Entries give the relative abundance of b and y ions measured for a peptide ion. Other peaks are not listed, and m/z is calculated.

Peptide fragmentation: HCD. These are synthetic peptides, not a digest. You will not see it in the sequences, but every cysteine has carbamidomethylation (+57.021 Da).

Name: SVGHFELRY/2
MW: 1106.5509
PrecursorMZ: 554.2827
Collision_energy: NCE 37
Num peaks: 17
182.081 4 y1
187.108 11 b2
244.129 2 b3
338.182 5 y2
364.192 1 y5 2+
381.188 8 b4
432.722 26 y6 2+
451.266 36 y3
461.233 16 y7 2+
463.746 2 b8 2+
510.767 3 y8 2+
528.257 3 b5
580.309 28 y4
657.299 2 b6
727.377 100 y5
864.436 11 y6
921.458 52 y7

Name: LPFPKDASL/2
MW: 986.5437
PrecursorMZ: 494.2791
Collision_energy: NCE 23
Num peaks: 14
132.102 6 y1
211.144 16 b2
219.134 4 y2
315.676 1 y6 2+
358.213 12 b3
389.211 15 y7 2+
428.732 6 b8 2+
437.737 100 y8 2+
533.293 2 y5
630.346 40 y6
769.424 4 b7
777.414 27 y7
856.456 7 b8
874.467 12 y8

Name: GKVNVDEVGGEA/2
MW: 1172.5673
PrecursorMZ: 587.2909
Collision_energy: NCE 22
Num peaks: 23
186.124 18 b2
219.098 23 y2
276.119 20 y3
285.192 9 b3
333.140 63 y4
399.235 14 b4
421.224 2 b8 2+
432.209 28 y5
449.735 5 b9 2+
478.246 14 b10 2+
498.303 65 b5
542.767 100 b11 2+
561.251 8 y6
613.330 14 b6
676.278 25 y7
742.373 22 b7
775.347 6 y8
841.441 68 b8
889.390 4 y9
898.463 23 b9
955.484 37 b10
988.458 4 y10
1084.527 14 b11